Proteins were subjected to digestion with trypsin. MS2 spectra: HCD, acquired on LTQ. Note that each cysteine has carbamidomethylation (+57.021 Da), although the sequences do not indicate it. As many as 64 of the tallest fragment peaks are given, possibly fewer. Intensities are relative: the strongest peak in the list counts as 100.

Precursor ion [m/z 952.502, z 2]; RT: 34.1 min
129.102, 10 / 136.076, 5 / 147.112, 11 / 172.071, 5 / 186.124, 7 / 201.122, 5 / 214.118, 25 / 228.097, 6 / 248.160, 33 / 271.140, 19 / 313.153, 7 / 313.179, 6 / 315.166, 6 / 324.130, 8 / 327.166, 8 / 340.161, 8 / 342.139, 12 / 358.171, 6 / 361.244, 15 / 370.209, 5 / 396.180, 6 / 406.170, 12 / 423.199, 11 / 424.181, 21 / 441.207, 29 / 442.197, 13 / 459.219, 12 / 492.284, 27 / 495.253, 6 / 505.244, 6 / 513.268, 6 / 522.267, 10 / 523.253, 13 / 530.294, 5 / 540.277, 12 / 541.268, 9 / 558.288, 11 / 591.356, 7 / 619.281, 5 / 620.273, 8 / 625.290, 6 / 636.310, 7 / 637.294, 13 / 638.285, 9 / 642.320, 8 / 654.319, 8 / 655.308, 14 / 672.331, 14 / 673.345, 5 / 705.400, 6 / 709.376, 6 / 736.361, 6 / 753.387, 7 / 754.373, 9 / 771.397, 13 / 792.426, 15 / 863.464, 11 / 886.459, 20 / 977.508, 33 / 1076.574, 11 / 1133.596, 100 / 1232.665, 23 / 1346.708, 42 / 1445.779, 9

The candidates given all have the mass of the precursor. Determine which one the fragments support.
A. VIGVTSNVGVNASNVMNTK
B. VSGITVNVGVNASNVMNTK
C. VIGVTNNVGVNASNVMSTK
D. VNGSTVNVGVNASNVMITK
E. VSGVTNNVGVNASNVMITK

VNGSTVNVGVNASNVMITK, option D. Matched ions (b and y): 2 for A, 2 for B, 2 for C, 21 for D and 16 for E.

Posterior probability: 99%
Assignments:
129.102 → y1-H2O
147.112 → y1
172.071 → int. NG
186.124 → a2
201.122 → int. TV
214.118 → b2
248.160 → y2
271.140 → b3
315.166 → int. TVN
340.161 → b4-H2O
358.171 → b4
361.244 → y3
370.209 → int. VNVG
441.207 → b5-H2O
442.197 → b5-NH3
459.219 → b5
492.284 → y4
530.294 → a6
540.277 → b6-H2O
558.288 → b6
591.356 → y5
654.319 → b7-H2O
655.308 → b7-NH3
672.331 → b7
705.400 → y6
753.387 → b8-H2O
754.373 → b8-NH3
771.397 → b8
792.426 → y7
863.464 → y8
977.508 → y9
1076.574 → y10
1133.596 → y11
1232.665 → y12
1346.708 → y13
1445.779 → y14